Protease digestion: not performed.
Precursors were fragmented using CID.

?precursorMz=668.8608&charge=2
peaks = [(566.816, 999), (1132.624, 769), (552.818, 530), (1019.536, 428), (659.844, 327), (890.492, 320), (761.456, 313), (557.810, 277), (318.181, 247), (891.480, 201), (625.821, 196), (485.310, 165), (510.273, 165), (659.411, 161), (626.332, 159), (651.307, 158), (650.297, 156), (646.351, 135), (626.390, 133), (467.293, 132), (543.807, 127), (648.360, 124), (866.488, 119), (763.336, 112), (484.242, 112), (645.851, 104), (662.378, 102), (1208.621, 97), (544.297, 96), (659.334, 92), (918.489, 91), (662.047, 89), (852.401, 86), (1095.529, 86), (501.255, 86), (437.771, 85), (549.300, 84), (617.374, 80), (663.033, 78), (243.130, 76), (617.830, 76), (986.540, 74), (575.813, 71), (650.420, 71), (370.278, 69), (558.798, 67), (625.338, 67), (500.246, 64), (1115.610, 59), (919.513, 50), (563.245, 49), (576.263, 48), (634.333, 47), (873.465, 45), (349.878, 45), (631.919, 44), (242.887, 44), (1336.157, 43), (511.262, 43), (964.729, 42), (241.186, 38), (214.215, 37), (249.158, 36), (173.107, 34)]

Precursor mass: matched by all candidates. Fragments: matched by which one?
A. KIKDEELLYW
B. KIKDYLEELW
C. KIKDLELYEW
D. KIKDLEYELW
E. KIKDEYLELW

B
Matched b and y ion counts: 7 for A, 14 for B, 7 for C, 11 for D and 11 for E.

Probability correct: 99%
Fragment annotation:
  566.82 b9++
  1132.62 b9
  1019.54 b8
  659.84 precursor-H2O++
  890.49 b7
  761.46 b6
  557.81 b9-H2O++
  318.18 y2
  485.31 b4
  510.27 b8++
  467.29 b4-H2O
  648.36 b5
  1208.62 y9
  852.40 y6
  1095.53 y8
  370.28 b3
  1115.61 b9-NH3
  576.26 y4
  873.47 b7-NH3